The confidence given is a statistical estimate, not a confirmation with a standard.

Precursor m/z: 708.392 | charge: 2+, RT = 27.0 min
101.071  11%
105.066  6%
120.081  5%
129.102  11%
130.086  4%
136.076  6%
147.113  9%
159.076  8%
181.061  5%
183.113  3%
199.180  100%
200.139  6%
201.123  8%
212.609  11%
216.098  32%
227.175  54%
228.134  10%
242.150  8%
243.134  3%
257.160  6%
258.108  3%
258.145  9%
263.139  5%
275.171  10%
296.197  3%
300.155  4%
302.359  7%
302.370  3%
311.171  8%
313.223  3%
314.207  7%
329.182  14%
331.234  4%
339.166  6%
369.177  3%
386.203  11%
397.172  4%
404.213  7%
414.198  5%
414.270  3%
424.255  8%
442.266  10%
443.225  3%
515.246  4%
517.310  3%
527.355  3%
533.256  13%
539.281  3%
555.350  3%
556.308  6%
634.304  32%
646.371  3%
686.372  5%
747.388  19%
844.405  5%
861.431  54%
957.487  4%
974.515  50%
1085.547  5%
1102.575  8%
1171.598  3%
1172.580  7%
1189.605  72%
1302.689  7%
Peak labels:
* 101.07 = imm Q
* 129.10 = y1-H2O
* 130.09 = y1-NH3
* 147.11 = y1
* 183.11 = int LS-H2O
* 199.18 = a2
* 200.14 = int LN-CO
* 201.12 = int LS
* 216.10 = int SQ
* 227.18 = b2
* 228.13 = int LN
* 242.15 = int QL
* 257.16 = y2-H2O
* 258.11 = int EQ
* 258.15 = y2-NH3
* 275.17 = y2
* 296.20 = b3-H2O
* 311.17 = int LSQ-H2O
* 314.21 = b3
* 329.18 = int LSQ
* 386.20 = y3-H2O
* 404.21 = y3
* 414.27 = a4
* 424.26 = b4-H2O
* 442.27 = b4
* 443.23 = int SQLN
* 515.25 = y4-H2O
* 527.36 = a5
* 533.26 = y4
* 555.35 = b5
* 634.30 = y5
* 747.39 = y6
* 844.41 = y7-NH3
* 861.43 = y7
* 957.49 = y8-NH3
* 974.52 = y8
* 1085.55 = y9-NH3
* 1102.58 = y9
* 1171.60 = y10-H2O
* 1172.58 = y10-NH3
* 1189.61 = y10
* 1302.69 = y11
Hits:
1. ILSQLNLTQ[Deamidated]EQK (prob. 99%)
Explained intensity: 86% | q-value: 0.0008 | Neutral mass: 1414.769 Da

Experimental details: The biological material was derived from Legionella pneumophila. Enzyme: trypsin. Peptides were fragmented with HCD and the spectra were recorded on Q Exactive.